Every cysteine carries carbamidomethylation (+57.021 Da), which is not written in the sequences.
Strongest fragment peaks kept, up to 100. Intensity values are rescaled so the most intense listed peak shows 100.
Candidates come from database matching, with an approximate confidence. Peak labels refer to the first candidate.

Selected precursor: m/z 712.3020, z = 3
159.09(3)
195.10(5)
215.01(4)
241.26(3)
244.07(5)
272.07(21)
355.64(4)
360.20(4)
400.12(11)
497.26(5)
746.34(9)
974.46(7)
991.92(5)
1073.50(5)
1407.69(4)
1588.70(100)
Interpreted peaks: 1588.70 is y15 | 272.07 is b2-H2O | 400.12 is b3-H2O | 746.34 is y14^2 | 974.46 is y8 | 497.26 is y4 | 360.20 is y3
Assignment: ECQQPSCGGGVFMAQHANR selected as M+1, highly likely
Modifications: only the fixed ones | Theoretical neutral mass: 2132.8939 Da | Precursor neutral mass: 2133.884 Da (M+1 peak)

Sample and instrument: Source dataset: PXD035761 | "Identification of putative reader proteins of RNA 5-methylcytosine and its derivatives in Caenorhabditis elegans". Organism of origin: Caenorhabditis elegans. Recorded for this sample: material: whole worm lysate, RNA bait pulldown; time: gravid adult; medium: NGM plates with E. coli HB101. Digestion: trypsin. These spectra were measured on Q Exactive. Note that fragments of known charge are reported as if singly charged.